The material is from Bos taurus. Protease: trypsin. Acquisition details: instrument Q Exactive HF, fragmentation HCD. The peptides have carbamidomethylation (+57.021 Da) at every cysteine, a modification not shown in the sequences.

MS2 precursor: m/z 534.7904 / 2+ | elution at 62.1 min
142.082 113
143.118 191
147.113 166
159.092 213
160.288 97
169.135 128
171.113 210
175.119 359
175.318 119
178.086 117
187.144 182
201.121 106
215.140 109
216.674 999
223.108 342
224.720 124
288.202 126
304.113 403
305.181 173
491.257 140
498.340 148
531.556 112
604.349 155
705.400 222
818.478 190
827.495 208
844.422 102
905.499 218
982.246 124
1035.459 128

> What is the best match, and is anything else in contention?
YSLTIWTGK, near certain

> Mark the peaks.
147.11  y1+
305.18  y3+
491.26  y4+
604.35  y5+
705.40  y6+
818.48  y7+
905.50  y8+
223.11  a2+
159.09  Imm-W

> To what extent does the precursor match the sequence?
By calculation the m/z is 534.7898, which means an error of +1.0 ppm.

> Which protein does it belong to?
Family with sequence similarity 151 member B (FAM151B, A0A3Q1N8K4), residues 238 to 246.

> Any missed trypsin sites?
The peptide contains none.

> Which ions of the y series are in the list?
y1, y3, y4, y5, y6, y7 and y8.